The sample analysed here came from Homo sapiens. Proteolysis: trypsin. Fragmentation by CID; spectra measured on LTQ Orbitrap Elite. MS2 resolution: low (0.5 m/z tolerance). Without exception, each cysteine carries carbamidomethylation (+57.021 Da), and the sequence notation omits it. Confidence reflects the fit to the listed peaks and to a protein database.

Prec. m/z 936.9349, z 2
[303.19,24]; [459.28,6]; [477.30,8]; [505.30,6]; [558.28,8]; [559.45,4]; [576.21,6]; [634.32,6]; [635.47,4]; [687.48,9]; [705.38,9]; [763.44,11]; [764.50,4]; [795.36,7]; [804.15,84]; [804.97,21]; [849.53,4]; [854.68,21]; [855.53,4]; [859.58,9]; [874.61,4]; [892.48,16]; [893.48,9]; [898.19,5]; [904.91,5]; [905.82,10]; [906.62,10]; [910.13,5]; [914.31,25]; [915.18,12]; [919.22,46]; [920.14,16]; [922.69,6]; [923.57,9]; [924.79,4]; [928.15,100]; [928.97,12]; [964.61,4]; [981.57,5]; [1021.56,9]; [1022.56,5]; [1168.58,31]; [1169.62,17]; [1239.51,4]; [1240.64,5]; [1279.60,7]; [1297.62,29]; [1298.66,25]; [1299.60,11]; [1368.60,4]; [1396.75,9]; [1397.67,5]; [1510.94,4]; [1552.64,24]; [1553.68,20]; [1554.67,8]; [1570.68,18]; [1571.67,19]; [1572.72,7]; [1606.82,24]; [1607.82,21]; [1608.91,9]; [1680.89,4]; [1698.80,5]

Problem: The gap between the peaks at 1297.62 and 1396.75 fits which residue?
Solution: The spacing of 99.13 matches valine (V), whose residue mass is 99.07.

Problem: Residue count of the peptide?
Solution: Length: 15 residues.

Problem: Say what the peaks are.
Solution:
mz,ion
928.15,precursor-18^2+
804.15,y13^2+
1168.58,y9
1297.62,y10
1298.66,y10 isotope
1552.64,b13-18
303.19,y2
1606.82,y13
854.68,y14^2+
1607.82,y13 isotope
1553.68,b13-18 isotope
1571.67,b13 isotope
1570.68,b13
1169.62,y9 isotope
892.48,y7
763.44,y6
1021.56,y8
1396.75,y11
705.38,b6
893.48,y7 isotope
687.48,b6-18
477.30,b4
558.28,b5-18
1279.60,y10-18
459.28,b4-18
505.30,y4
634.32,y5
1698.80,b14
1022.56,y8 isotope
1397.67,y11 isotope
981.57,b8
1680.89,b14-18
764.50,y6 isotope
1368.60,b11
1239.51,b10
559.45,b5-18 isotope

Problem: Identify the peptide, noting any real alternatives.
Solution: (+27.99)-HTPLVEFEEEESDKR - 85% / none of these - 15%

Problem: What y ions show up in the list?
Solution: y2, y4, y5, y6, y7, y8, y9, y10, y11, y13 and y14.

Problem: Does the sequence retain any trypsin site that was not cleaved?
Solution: missed=1; after K14.

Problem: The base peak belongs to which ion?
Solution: m/z 928.15, ion precursor-18^2+, the whole peptide after loss of water.

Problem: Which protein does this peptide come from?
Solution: Methylcrotonoyl-CoA carboxylase subunit alpha, mitochondrial (MCCC1, Q96RQ3), residues 708 to 722.